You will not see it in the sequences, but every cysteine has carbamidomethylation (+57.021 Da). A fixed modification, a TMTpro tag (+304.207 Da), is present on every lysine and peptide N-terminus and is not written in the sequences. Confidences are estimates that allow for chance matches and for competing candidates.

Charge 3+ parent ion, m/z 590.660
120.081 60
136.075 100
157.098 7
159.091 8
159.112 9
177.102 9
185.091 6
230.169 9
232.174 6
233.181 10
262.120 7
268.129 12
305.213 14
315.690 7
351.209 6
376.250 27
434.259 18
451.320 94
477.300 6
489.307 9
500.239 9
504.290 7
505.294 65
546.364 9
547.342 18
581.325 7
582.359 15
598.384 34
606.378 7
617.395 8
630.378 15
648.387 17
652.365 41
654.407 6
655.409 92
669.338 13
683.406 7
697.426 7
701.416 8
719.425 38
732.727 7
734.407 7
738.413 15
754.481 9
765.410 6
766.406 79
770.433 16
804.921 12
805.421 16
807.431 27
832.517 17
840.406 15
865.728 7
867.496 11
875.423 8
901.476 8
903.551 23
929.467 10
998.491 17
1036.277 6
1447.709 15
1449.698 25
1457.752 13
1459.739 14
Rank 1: AEFNYSVGFK (very high, 99%)
Modified residues: only the fixed ones; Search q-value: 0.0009; From protein: Amyloid beta A4 precursor protein-binding family B member 1-interacting protein (APBB1IP, Q7Z5R6); Residues: 41-50; Observed mass: 1768.958 Da; Order not fixed by the main ion series: none
Peaks accounted for:
120.081 60 imm(F)
136.075 100 imm(Y)
157.098 7 internal VG
159.091 8 ?
159.112 9 ?
177.102 9 ?
185.091 6 ?
230.169 9 ?
232.174 6 ?
233.181 10 ?
262.120 7 internal FN
268.129 12 ?
305.213 14 intact tag
315.690 7 ?
351.209 6 ?
376.250 27 b1
434.259 18 ?
451.320 94 y1
477.300 6 a2
489.307 9 ?
500.239 9 ?
504.290 7 ?
505.294 65 b2
546.364 9 ?
547.342 18 ?
581.325 7 ?
582.359 15 ?
598.384 34 y2
606.378 7 ?
617.395 8 ?
630.378 15 ?
648.387 17 ?
652.365 41 b3
654.407 6 ?
655.409 92 y3
669.338 13 ?
683.406 7 ?
697.426 7 ?
701.416 8 ?
719.425 38 ?
732.727 7 ?
734.407 7 ?
738.413 15 a4
754.481 9 y4
765.410 6 ?
766.406 79 b4
770.433 16 ?
804.921 12 ?
805.421 16 ?
807.431 27 ?
832.517 17 ?
840.406 15 ?
865.728 7 ?
867.496 11 ?
875.423 8 ?
901.476 8 a5
903.551 23 ?
929.467 10 b5
998.491 17 b6-18
1036.277 6 ?
1447.709 15 ?
1449.698 25 ?
1457.752 13 ?
1459.739 14 ?
Probable second peptide in the scan: EITALAPSTMK [z=3] - 547.342 [b2] | 582.359 [y2] | 648.387 [b3] | 683.406 [y3] | 719.425 [b4] | 867.496 [y5] | 903.551 [b6]

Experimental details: The sample analysed here came from Homo sapiens. Sample conditions: run type: fraction series; material: spinal cord tissue; extract: high-pH reversed-phase peptide fraction; fraction: 06. Proteins were proteolysed with trypsin. The peptide ions were fragmented by HCD; the mass spectrometer was Orbitrap Astral.